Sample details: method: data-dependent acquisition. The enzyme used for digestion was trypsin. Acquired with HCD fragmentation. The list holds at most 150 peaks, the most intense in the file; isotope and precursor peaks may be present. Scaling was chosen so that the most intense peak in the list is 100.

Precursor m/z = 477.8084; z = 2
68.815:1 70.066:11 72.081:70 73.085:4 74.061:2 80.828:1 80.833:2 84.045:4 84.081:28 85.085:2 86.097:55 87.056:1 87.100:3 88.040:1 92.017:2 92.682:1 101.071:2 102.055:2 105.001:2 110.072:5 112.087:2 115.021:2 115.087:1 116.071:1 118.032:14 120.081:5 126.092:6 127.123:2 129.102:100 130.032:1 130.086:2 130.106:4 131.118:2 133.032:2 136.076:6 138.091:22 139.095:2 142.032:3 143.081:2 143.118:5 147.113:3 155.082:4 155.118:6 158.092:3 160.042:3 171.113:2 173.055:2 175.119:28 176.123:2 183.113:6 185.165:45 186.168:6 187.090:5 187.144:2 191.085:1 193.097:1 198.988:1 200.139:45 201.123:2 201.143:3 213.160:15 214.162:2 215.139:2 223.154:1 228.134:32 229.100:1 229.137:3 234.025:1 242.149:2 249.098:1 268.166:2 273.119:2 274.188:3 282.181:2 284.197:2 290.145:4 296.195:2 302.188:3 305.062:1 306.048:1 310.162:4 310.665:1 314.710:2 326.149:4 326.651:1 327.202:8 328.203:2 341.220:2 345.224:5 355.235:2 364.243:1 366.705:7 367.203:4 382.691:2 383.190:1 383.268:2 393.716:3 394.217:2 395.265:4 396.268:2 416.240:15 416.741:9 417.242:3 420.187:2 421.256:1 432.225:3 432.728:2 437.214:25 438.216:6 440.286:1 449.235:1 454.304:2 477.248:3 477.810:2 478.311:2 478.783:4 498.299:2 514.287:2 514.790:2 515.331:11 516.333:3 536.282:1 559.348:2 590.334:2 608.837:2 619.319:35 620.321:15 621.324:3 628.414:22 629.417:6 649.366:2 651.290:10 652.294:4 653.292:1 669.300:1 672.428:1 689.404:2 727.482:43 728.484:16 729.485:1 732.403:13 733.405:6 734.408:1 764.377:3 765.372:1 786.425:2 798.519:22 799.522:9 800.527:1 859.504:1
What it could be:
  (cam)-LGVQLLVR (confidence 70%)
  (cam)-LGVLQLVR (confidence 5%)
Fragment annotation, taking the likeliest candidate: Imm-V (72.081) | Imm-V M+1 (73.085) | Imm-Q-NH3 (84.045) | Imm-L/I (86.097) | Imm-L/I M+1 (87.100) | Imm-Q (101.071) | Imm-R-NH3 (112.087) | a1 (143.118) | y1-NH3 (158.092) | b1 (171.113) | y1 (175.119) | y1 M+1 (176.123) | a2 (200.139) | a2 M+1 (201.143) | b2 (228.134) | b2 M+1 (229.137) | y2 (274.188) | y5++ (314.710) | b3 (327.202) | b3 M+1 (328.203) | int. VQL (341.220) | int. QLL (355.235) | y6++ (364.243) | int. VQLL (454.304) | prec++ (477.810) | prec++ M+1 (478.311) | y5 (628.414) | y5 M+1 (629.417) | y6 (727.482) | y6 M+1 (728.484) | y6 M+2 (729.485)